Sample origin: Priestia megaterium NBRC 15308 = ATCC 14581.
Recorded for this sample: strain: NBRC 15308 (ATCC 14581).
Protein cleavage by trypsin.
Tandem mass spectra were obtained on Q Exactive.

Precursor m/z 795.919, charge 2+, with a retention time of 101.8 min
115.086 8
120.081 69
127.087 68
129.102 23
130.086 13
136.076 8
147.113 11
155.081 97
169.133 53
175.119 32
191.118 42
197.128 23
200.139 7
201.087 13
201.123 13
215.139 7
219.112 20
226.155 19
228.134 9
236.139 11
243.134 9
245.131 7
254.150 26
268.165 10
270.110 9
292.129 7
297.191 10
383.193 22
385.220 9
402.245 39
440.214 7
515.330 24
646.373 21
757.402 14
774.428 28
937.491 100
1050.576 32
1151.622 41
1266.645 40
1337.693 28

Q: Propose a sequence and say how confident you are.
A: GPVADTLYQMIGGLR
Confidence in the match: 99%
Alternative assignments: none found

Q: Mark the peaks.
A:
m/z 127.087: a2
m/z 136.076: imm. Y
m/z 155.081: b2
m/z 169.133: PV-CO internal
m/z 175.119: y1
m/z 197.128: PV internal
m/z 215.139: TL internal
m/z 226.155: a3
m/z 228.134: IGG internal
m/z 236.139: b3-H2O
m/z 245.131: MI internal
m/z 254.150: b3
m/z 268.165: PVA internal
m/z 292.129: YQ internal
m/z 383.193: PVAD internal
m/z 385.220: y4-NH3
m/z 402.245: y4
m/z 440.214: b5
m/z 515.330: y5
m/z 646.373: y6
m/z 757.402: y7-NH3
m/z 774.428: y7
m/z 937.491: y8
m/z 1050.576: y9
m/z 1151.622: y10
m/z 1266.645: y11
m/z 1337.693: y12

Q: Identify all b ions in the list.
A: b2, b3 and b5.

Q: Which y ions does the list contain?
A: y1, y4, y5, y6, y7, y8, y9, y10, y11 and y12.

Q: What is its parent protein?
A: Inosine-5'-monophosphate dehydrogenase (guaB, A0A0B6AHX8), residues 426 to 440.